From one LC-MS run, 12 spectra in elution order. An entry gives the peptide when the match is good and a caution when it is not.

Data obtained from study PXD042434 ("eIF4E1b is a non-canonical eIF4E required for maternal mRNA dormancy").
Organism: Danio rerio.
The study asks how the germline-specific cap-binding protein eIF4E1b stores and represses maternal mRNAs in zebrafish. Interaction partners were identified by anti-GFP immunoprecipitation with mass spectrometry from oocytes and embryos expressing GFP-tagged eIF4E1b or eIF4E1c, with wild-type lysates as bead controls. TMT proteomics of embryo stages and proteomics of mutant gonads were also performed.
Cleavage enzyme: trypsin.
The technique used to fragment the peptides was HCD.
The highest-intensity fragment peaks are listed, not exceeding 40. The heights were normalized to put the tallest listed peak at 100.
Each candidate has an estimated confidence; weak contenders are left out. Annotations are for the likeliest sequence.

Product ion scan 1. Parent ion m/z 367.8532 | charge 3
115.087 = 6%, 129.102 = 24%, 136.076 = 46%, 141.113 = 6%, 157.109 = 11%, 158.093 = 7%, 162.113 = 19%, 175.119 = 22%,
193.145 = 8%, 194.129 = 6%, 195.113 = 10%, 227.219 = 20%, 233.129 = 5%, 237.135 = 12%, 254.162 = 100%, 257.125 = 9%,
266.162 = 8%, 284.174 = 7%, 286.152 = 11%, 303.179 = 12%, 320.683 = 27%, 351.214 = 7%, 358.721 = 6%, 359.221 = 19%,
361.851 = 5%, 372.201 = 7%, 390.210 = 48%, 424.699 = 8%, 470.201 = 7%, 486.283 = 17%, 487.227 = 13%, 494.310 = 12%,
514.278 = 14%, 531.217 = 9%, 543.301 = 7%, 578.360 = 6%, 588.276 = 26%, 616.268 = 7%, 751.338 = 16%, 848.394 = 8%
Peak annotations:
b2	254.162
y3	390.210
imm Y	136.076
y5	588.276
y1	175.119
a4	486.283
y6	751.338
b4	514.278
y4	487.227
b2-NH3	237.135
y2	303.179
y2-NH3	286.152
y1-H2O	157.109
internal PP	195.113
y7++	424.699
y7	848.394
b3	351.214
y3-H2O	372.201
y4-NH3	470.201
y1-NH3	158.093
precursor-H2O+++	361.851
First choice: RPPYTN(-nh3)SQR
Probability correct: 0.75
Other candidates: something else 0.25

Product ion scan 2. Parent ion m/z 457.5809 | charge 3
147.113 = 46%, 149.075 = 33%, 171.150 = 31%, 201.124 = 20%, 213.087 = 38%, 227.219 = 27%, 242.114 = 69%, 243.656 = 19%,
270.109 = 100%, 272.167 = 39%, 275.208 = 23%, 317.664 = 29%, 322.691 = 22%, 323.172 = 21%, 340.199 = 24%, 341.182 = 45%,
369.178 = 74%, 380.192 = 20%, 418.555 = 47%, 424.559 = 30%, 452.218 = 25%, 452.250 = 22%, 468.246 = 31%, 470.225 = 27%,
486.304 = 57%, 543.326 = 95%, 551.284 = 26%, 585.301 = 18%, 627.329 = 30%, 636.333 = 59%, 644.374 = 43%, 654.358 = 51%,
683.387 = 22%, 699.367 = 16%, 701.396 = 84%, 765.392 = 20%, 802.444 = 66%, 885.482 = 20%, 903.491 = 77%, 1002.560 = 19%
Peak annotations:
internal GT(-h2o)E	270.109
y5	543.326
y7	701.396
y9	903.491
b4	369.178
y8	802.444
y13++	636.333
y4	486.304
y1	147.113
a4	341.182
y6	644.374
y5++	272.167
internal T(-h2o)E	213.087
b5	468.246
y13+++	424.559
y13-H2O++	627.329
b6-H2O	551.284
internal PNK	340.199
y2	275.208
y9++	452.250
y6++	322.691
y7-H2O	683.387
y9-H2O	885.482
internal VT	201.124
y10	1002.560
y4++	243.656
First choice: VGT(-h2o)EVTTGTGPNKK
Probability correct: 0.60
Other candidates: VGTE(-h2o)VTTGTGPNKK 0.30
Too few site-determining ions to place the modification firmly.
From protein: Double-stranded RNA-binding protein Staufen homolog 2 (stau2, Q7ZW47)

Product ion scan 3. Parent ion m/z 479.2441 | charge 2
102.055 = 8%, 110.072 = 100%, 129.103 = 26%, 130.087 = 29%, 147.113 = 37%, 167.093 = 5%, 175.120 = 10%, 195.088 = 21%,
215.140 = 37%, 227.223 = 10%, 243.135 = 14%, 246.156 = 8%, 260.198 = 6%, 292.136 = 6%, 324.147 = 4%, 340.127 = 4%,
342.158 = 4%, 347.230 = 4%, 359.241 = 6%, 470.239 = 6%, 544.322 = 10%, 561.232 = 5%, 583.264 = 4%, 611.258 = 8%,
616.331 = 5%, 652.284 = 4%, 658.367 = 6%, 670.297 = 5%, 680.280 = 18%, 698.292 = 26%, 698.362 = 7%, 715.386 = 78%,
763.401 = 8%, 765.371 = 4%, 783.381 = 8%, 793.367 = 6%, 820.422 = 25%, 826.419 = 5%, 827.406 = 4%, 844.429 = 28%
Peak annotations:
imm H	110.072
y1	147.113
y1-NH3	130.087
b7	698.292
y1-H2O	129.103
y8	820.422
b2	195.088
b7-H2O	680.280
b6	611.258
imm E	102.055
y7	763.401
b8-H2O	793.367
precursor-H2O++	470.239
y2	260.198
a7	670.297
a2	167.093
y6	616.331
b3-H2O	324.147
b3	342.158
a6	583.264
y3	347.230
First choice: HGFES(-h2o)ASIK
Probability correct: 0.40
Other candidates: HGFE(-h2o)SASIK 0.35; HGFESAS(-h2o)IK 0.10
Too few site-determining ions to place the modification firmly.
From protein: Myosin-11a isoform X1 (myh11a, A0A8M9QFE6)

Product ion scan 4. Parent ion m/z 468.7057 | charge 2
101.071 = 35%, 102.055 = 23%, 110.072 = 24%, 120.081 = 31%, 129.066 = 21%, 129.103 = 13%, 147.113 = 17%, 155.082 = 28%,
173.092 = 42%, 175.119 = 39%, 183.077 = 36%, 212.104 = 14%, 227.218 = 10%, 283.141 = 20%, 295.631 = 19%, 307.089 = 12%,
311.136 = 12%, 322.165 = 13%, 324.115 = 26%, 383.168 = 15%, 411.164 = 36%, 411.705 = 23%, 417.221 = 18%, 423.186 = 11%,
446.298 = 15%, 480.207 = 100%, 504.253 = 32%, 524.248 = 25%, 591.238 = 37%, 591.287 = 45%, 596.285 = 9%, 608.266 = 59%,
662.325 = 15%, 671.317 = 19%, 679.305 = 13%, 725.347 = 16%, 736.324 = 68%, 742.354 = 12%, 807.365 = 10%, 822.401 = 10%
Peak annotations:
y4	480.207
y7	736.324
y5	608.266
a2	173.092
y1	175.119
y5-NH3	591.238
b2-H2O	183.077
imm Q	101.071
y2	324.115
a1	102.055
internal AG	129.066
y6	679.305
y2-NH3	307.089
b4-H2O	311.136
y3	423.186
y8	807.365
First choice: EAGAQGVC[+45.9877]R
Probability correct: 0.90
Other candidates: nothing close

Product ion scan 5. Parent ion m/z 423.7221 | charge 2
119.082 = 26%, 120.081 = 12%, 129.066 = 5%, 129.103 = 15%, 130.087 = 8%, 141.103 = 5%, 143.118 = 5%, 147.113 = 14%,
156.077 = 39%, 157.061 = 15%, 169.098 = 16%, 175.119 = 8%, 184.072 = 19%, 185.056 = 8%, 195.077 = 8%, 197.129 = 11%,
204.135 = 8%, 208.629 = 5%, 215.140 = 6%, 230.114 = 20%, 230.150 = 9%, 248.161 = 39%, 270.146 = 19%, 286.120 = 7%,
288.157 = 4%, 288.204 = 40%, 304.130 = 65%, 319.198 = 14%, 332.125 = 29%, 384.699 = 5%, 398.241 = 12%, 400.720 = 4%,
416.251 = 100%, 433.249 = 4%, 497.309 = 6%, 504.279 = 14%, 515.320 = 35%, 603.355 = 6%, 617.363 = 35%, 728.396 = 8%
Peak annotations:
y4	416.251
a3	304.130
y2	248.161
y5	515.320
b3	332.125
internal PAT	270.146
internal PA	169.098
y1-H2O	129.103
a2	157.061
y1	147.113
y3	319.198
y4-H2O	398.241
imm F	120.081
internal VP	197.129
y2-H2O	230.150
b2	185.056
y1-NH3	130.087
y5-H2O	497.309
internal PA-CO	141.103
y4++	208.629
First choice: DS(-h2o)FVPATK
Probability correct: 0.50
Other candidates: D(-h2o)SFVPATK 0.40
Too few site-determining ions to place the modification firmly.

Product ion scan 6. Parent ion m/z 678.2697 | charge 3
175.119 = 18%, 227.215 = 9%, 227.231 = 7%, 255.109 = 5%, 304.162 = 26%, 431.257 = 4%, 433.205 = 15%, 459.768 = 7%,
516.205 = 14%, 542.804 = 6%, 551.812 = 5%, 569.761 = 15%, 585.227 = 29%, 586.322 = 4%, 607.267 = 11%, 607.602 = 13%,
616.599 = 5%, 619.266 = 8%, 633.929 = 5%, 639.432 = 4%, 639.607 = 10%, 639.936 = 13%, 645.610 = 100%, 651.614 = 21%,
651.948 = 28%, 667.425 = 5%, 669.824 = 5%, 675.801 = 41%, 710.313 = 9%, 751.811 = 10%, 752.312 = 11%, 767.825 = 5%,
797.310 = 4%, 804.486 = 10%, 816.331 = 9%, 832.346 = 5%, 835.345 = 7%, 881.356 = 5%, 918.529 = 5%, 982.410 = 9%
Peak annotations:
precursor-H3PO4+++	645.610
y11++	675.801
b5-H3PO4	585.227
y2	304.162
y1	175.119
y9++	569.761
y3	433.205
b4	516.205
b13-H3PO4++ isotope	752.312
b13-H3PO4++	751.811
b14-H3PO4++	816.331
y12-H3PO4++	710.313
y8	982.410
y5	619.266
y7	835.345
b2-NH3	255.109
y14-H3PO4++	832.346
y13-H3PO4++	767.825
b7-H3PO4	797.310
First choice: DREDS(ph)PDRFSEADEER
Probability correct: 0.99
Other candidates: nothing close
Theoretical neutral mass: 2031.7807 Da | From protein: Clathrin interactor 1a (clint1a, Q6DRL7) | Stretches of unproven order: D1-D4, P6-D7, S10-E11, A12-D13

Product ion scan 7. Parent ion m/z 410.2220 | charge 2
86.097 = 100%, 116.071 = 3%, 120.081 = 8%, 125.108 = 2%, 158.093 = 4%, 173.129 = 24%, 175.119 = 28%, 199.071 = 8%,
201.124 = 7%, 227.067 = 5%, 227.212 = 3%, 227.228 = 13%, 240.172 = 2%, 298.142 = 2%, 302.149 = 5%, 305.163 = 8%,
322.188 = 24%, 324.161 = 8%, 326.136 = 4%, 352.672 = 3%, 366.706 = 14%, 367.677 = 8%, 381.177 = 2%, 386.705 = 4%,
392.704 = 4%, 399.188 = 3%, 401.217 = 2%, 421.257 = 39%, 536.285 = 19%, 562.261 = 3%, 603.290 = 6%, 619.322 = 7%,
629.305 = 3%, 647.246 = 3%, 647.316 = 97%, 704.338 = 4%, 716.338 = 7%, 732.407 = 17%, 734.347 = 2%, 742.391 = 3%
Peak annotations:
imm L/I	86.097
y3	421.257
y1	175.119
a2	173.129
y2	322.188
y4	536.285
y6	732.407
y6++	366.706
internal T(-h2o)D	199.071
imm F	120.081
y2-NH3	305.163
b2	201.124
y5	619.322
y1-NH3	158.093
b4	399.188
b4-H2O	381.177
precursor-H2O++	401.217
internal T(-h2o)DV	298.142
First choice: SLT(-h2o)DVFR
Probability correct: 0.90
Other candidates: nothing close
Theoretical neutral mass: 818.4287 Da | From protein: Sorcin (sri, F1R4I7) | Stretches of unproven order: none

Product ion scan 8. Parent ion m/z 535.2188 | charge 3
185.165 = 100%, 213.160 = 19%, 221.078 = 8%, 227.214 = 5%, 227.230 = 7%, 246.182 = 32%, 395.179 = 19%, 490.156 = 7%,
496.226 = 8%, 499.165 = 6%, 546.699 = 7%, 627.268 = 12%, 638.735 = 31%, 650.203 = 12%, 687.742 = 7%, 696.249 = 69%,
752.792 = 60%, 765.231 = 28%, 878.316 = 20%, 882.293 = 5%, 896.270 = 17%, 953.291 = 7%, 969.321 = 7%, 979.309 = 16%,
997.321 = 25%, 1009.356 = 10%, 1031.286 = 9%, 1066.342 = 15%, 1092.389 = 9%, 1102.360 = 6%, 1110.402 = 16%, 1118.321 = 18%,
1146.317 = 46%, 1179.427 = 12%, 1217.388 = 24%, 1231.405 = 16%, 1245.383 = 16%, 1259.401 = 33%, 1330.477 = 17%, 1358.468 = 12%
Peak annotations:
a2	185.165
y11++	696.249
y12++	752.792
y2	246.182
y10++	638.735
b2	213.160
y3	395.179
a11	1330.477
y5	627.268
b11	1358.468
y4	496.226
y11-NH3++	687.742
First choice: VLDNC[+45.9877]RDDMTC[+45.9877]VK
Probability correct: 0.90
Other candidates: nothing close

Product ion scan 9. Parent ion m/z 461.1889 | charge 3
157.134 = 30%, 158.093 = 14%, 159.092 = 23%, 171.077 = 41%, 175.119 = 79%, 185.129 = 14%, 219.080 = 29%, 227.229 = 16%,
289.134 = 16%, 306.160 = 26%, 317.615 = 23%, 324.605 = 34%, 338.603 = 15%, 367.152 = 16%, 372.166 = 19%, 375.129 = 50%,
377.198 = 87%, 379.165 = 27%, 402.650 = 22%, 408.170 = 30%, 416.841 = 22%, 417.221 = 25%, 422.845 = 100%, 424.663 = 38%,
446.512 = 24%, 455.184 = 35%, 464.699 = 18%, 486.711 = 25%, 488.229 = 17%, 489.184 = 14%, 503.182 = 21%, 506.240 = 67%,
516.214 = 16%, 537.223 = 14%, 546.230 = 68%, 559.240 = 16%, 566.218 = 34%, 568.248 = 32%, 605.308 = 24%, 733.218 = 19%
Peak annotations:
y10+++	422.845
y3	377.198
y1	175.119
y4	506.240
precursor-H2O+++	455.184
y9++	568.248
a2	219.080
y9+++	379.165
y2	306.160
y8++	486.711
y5	605.308
y4-H2O	488.229
y2-NH3	289.134
y9-H2O++	559.240
y1-NH3	158.093
First choice: DMYVETVEAMR, carrying a potassium ion in place of a proton (+37.956 Da) at an undetermined site
Probability correct: 0.90
Other candidates: nothing close
From protein: Myosin-9 isoform X1 (myh9b, A0AC58J082)

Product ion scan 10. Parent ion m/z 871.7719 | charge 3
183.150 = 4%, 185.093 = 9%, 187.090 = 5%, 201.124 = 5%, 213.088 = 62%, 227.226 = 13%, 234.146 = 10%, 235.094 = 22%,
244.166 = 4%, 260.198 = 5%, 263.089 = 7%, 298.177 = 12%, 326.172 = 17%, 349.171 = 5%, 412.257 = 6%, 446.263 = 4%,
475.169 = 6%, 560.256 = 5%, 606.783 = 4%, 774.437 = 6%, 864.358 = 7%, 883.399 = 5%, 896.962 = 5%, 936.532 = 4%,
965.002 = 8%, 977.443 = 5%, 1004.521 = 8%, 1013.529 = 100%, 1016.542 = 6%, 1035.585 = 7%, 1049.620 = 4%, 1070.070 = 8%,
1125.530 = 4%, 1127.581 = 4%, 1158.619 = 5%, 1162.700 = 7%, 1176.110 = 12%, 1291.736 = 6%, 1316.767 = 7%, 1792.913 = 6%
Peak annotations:
y7	774.437
y9	1016.542
y11	1158.619
b7	883.399
y2	260.198
y4	446.263
b9	1125.530
b10++	606.783
First choice: KHELEMDIESLEAANQSLQADLK at M+1
Probability correct: 0.90
Other candidates: nothing close
Theoretical neutral mass: 2611.2799 Da | Stretches of unproven order: K1-D7, I8-E9, L11-E12, N15-Q16, S17-Q19, A20-D21, L22-K23

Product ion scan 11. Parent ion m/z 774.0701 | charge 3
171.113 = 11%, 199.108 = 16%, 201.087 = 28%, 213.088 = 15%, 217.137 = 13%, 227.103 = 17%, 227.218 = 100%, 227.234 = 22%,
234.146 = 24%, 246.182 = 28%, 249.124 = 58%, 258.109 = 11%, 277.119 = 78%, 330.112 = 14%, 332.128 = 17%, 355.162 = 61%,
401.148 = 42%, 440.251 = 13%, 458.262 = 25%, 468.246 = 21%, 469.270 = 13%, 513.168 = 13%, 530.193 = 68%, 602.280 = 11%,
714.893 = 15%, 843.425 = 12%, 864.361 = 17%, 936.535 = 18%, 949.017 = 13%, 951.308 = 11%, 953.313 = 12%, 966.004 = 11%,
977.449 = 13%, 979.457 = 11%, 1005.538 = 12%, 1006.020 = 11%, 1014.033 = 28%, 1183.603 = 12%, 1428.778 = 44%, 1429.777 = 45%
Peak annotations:
b2	277.119
internal PEQ	355.162
a2	249.124
y12 isotope	1429.777
y12	1428.778
y2	246.182
y4	458.262
internal PEQL	468.246
y12++	714.893
y4-H2O	440.251
internal PLDEF	602.280
First choice: FEFPEQLPLDEFLQKPDVK at M+1
Probability correct: 0.60
Other candidates: something else 0.40

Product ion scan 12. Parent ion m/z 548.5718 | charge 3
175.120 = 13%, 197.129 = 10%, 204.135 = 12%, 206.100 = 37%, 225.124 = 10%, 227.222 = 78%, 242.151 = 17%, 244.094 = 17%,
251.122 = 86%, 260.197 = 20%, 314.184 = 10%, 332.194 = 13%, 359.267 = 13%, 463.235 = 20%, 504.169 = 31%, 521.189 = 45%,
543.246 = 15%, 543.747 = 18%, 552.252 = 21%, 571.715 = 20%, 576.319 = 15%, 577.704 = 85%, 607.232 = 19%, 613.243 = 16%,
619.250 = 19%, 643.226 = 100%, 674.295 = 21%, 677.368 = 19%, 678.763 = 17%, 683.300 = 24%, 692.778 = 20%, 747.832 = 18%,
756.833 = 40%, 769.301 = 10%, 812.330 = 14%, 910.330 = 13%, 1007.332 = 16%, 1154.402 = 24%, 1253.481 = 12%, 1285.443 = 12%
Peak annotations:
a2	251.122
y12++	756.833
y11++	683.300
y11-H2O++	674.295
y9++	552.252
y2	260.197
y9-H2O++ isotope	543.747
y12-H2O++	747.832
y9-H2O++	543.246
y3	359.267
b10	1285.443
First choice: MFFDALYDEDVIK + a calcium ion in place of two protons (+37.947 Da) (site open)
Probability correct: 0.40
Other candidates: something else 0.60